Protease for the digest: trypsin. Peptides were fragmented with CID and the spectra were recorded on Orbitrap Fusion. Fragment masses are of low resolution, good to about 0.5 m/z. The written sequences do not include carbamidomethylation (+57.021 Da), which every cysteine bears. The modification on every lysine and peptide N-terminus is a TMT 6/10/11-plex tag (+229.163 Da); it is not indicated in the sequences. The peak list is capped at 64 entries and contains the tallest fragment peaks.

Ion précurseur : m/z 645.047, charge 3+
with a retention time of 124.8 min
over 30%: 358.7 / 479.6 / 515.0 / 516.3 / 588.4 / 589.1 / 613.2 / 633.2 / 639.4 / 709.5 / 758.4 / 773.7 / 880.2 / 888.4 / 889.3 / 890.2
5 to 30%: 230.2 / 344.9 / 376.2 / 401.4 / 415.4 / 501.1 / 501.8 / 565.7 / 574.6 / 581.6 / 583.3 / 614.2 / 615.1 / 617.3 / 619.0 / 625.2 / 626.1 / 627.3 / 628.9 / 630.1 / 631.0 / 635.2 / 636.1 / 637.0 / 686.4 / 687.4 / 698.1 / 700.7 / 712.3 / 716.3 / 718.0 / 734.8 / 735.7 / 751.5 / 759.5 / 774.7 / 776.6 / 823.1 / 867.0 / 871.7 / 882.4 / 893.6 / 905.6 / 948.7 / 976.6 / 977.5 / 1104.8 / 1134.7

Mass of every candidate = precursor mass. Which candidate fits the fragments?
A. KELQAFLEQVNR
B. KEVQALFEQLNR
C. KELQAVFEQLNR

A, KELQAFLEQVNR.

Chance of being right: 99%
Explained peaks:
358.7	b(2)^2
415.4	b(3)^2
479.6	b(4)^2
515.0	b(5)^2
588.4	b(6)^2
627.3	y(5)-H2O
636.1	b(7)-H2O^2
639.4	p-H2O^3
709.5	b(8)^2
758.4	y(6)
759.5	y(6)+i
773.7	b(9)^2
823.1	b(10)^2
880.2	b(11)^2
905.6	y(7)
976.6	y(8)
977.5	y(8)+i